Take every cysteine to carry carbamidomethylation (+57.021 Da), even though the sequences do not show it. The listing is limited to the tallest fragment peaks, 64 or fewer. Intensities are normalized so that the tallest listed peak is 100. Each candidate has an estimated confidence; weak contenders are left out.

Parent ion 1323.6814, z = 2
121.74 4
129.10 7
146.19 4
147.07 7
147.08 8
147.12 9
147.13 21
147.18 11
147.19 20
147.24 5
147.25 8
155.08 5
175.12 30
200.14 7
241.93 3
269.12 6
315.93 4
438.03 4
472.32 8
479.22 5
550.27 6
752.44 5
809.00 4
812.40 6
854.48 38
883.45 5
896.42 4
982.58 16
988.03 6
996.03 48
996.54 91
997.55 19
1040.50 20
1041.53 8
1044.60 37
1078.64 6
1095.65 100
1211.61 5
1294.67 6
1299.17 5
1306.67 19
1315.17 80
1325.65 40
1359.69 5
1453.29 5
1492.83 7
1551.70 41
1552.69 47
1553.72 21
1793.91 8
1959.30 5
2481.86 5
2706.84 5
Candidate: NLQQGDRVENGPGADIKPGNNLALR, very likely, 90%
Mods: none
Chemical formula: C110H184N38O38
Monoisotopic mass: 2645.3634 Da
Mass error: -5.7 ppm
Share of listed intensity explained: 62%
Bond coverage: 9 of 24
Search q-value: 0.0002
Organism: Streptomyces coelicolor
Observed mass: 2645.348 Da
Order taken from the database: N1-D6, V8-E9, G11-D15, P18-N21, L22-L24
Fragment matches: y10 1095.65, y19++ 13C 996.54, precursor-NH3++ 1315.17, y19++ 996.03, b15 13C 1552.69, b15 1551.70, y8 854.48, y1 175.12, b9 1040.50, y9 982.58, y4 472.32, y15 1492.83, a2 200.14, y10-NH3 1078.64, b7 812.40, int(NGP) 269.12, int(GP) 155.08

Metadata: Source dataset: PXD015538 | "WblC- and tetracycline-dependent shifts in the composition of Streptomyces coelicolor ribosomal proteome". Derived from Streptomyces coelicolor A3(2). Conditions of this sample: strain: A3(2); material: 70S ribosome fraction; genotype: wild type; treatment: untreated. Cleavage enzyme: trypsin. Setup: Q Exactive, HCD.